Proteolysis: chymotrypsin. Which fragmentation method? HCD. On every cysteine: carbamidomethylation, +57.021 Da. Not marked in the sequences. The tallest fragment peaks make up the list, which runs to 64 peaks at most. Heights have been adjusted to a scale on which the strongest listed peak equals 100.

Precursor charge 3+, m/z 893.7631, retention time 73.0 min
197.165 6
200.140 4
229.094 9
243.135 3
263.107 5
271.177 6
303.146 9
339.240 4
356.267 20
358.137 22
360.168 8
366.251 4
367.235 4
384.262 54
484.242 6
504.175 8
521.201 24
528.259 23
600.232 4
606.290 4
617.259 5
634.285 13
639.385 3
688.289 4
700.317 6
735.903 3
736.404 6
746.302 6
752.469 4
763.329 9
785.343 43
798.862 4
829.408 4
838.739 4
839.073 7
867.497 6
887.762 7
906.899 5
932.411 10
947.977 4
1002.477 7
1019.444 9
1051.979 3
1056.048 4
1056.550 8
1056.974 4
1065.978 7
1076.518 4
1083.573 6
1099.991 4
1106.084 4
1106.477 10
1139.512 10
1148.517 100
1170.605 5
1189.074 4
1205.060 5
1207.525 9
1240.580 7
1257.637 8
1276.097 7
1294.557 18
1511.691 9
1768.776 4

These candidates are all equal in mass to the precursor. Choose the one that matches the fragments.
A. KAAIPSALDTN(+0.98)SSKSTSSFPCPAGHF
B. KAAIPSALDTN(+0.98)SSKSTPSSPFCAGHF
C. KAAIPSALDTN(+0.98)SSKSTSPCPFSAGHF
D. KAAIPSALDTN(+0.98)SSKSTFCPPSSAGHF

Candidate A: KAAIPSALDTN(+0.98)SSKSTSSFPCPAGHF. The number of matched b and y ions is 29 for A, 22 for B, 23 for C and 22 for D.

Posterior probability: 0.98
Annotation: 303.146 -> y2 | 360.168 -> y3 | 528.259 -> y5 | 688.289 -> y6 | 785.343 -> y7 | 932.411 -> y8 | 1019.444 -> y9 | 1106.477 -> y10 | 1207.525 -> y11 | 1294.557 -> y12 | 798.862 -> y15 2+ | 906.899 -> y17 2+ | 1099.991 -> y21 2+ | 1148.517 -> y22 2+ | 1205.060 -> y23 2+ | 1240.580 -> y24 2+ | 1276.097 -> y25 2+ | 200.140 -> b2 | 271.177 -> b3 | 384.262 -> b4 | 639.385 -> b7 | 752.469 -> b8 | 867.497 -> b9 | 1083.573 -> b11 | 1170.605 -> b12 | 1257.637 -> b13 | 947.977 -> b19 2+ | 1076.518 -> b21 2+ | 1189.074 -> b24 2+ | 1139.512 -> y22-H2O 2+ | 366.251 -> b4-H2O | 367.235 -> b4-NH3 | 356.267 -> a4 | 887.762 -> parent-H2O 3+ | 484.242 -> PSALD internal